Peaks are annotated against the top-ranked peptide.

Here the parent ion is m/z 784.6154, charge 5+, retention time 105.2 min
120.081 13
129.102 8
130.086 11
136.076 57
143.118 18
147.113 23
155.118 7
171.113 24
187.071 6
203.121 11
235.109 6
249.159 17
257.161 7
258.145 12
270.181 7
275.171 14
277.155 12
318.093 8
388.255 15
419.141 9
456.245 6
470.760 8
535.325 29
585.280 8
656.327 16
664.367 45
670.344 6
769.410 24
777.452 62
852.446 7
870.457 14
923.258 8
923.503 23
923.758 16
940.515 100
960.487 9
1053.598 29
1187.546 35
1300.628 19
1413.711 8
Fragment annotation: 120.081 immonium F, 129.102 y1-H2O, 130.086 y1-NH3, 147.113 y1, 769.410 y13-NH3(2+), 960.487 y16(2+)
ID: SRGIGIVTFEQSIEAVQAISMFNGQLLFDRPMHVK
Probability correct: 60%
Measured neutral mass: 3918.041 Da

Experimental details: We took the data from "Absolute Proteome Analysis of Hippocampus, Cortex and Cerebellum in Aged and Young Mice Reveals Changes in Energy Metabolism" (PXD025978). Sample from Mus musculus. Recorded for this sample: strain: C57BL/10J; extract: SDS lysate, MED FASP LysC and trypsin digest. Peptides were produced with trypsin as the protease. The fragmentation method was HCD, and the measurements were made on Q Exactive HF.